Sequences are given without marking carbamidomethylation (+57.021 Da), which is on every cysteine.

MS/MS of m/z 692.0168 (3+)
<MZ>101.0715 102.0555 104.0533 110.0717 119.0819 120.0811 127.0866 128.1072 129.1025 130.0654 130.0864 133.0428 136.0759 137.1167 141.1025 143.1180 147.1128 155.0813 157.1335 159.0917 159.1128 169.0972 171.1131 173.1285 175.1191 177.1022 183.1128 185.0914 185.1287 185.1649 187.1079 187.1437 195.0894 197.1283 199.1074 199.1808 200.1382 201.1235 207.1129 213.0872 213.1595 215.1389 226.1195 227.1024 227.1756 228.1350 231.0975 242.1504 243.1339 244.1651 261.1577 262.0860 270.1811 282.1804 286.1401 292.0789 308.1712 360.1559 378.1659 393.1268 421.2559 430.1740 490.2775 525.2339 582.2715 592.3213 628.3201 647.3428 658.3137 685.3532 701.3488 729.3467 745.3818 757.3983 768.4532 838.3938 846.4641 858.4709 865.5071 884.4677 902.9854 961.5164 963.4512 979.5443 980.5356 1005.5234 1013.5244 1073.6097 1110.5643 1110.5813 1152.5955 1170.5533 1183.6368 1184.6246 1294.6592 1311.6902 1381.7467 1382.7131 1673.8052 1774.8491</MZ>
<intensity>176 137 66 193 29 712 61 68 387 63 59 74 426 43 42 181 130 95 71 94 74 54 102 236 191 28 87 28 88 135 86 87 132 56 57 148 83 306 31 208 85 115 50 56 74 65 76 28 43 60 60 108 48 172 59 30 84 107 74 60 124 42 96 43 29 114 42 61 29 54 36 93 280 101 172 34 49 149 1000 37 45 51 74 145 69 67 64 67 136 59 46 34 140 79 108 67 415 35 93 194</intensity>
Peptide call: LSVTCMAQGFNPPHLFVR
Reliability: confident
Elemental formula: C93H144N26O24S2
Explained intensity: 41%
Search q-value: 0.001
Order not shown by the fragments: L1-S2, M6-A7, G9-F10, P13-L15, F16-V17
Ion assignments:
| m/z | ion |
|---|---|
| 865.5071 | y7+ |
| 120.0811 | imm F |
| 201.1235 | b2+ |
| 173.1285 | a2+ |
| 1774.8491 | y15+ |
| 110.0717 | imm H |
| 175.1191 | y1+ |
| 101.0715 | imm Q |
| 768.4532 | y6+ |
| 282.1804 | b3-H2O+ |
| 979.5443 | y8+ |
| 1183.6368 | y10+ |
| 421.2559 | y3+ |
| 592.3213 | y10++ |
| 1294.6592 | y11-NH3+ |
| 757.3983 | y13++ |
| 490.2775 | y8++ |
| 1673.8052 | y14+ |
| 183.1128 | b2-H2O+ |
| 133.0428 | imm C(cam) |
| 1311.6902 | y11+ |
| 104.0533 | imm M |
| 393.1268 | TCM internal |

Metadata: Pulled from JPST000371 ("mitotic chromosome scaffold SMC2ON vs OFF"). This sample is of Gallus gallus origin. The sample: material: mitotic chromosome scaffold; silac mix: SMC2 on versus SMC2 off. Proteolysis: trypsin. The experiment used LTQ Orbitrap Velos as its mass spectrometer.